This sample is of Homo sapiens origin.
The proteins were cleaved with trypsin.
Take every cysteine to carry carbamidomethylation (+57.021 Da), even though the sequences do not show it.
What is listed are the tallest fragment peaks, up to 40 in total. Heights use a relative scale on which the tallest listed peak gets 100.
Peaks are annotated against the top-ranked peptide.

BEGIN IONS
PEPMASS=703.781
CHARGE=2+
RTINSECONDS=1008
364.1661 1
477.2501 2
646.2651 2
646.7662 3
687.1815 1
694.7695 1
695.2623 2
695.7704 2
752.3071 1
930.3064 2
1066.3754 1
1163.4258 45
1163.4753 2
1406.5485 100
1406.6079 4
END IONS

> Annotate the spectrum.
1406.55: prec
1163.43: y9
646.77: y10++ M+1
477.25: y4
930.31: b7
695.77: prec-NH3++ M+1
695.26: prec-NH3++
646.27: y10++
364.17: y3
1066.38: y8
687.18: internal-PY(ph)ACD
694.77: prec-H2O++
752.31: y6

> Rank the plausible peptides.
  DKPY(ph)ACDICGK, probability 99%

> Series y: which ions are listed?
y3, y4, y6, y8, y9 and y10.

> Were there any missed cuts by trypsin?
Missed cleavages: none.

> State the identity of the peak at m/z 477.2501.
Ion: y4. m/z: 477.2501. Corresponds to the last 4 residues (ICGK), charge 1+.

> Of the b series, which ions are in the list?
b7.